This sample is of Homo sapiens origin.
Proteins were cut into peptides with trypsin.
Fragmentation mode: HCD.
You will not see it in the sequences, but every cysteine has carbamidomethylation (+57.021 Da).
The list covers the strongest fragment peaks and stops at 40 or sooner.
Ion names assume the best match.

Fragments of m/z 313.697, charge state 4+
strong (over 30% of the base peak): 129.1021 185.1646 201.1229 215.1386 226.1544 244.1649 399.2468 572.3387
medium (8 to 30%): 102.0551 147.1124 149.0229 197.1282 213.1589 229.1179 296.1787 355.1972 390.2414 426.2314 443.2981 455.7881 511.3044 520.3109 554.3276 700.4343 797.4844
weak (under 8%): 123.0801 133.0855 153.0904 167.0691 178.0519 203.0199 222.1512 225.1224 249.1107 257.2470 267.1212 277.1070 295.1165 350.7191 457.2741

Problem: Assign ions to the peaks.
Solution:
147.1124,y1 +K
244.1649,y2 +P
443.2981,y4 +AK
222.1512,y4²⁺
572.3387,y5 +E
700.4343,y6 +K
350.7191,y6²⁺
797.4844,y7 +P
399.2468,y7²⁺
455.7881,y8²⁺ +L
520.3109,y9²⁺ +E
213.1589,b2 +LV
129.1021,y1-H2O
226.1544,y2-H2O
554.3276,y5-H2O
390.2414,y7-H2O²⁺
511.3044,y9-H2O²⁺
185.1646,a2
201.1229,VE-CO internal
229.1179,VE internal
355.1972,PKE internal
426.2314,PKEA internal
457.2741,KEAK internal
102.0551,imm(E)

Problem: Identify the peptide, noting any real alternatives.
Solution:
- LVELPKEAKPK | 99%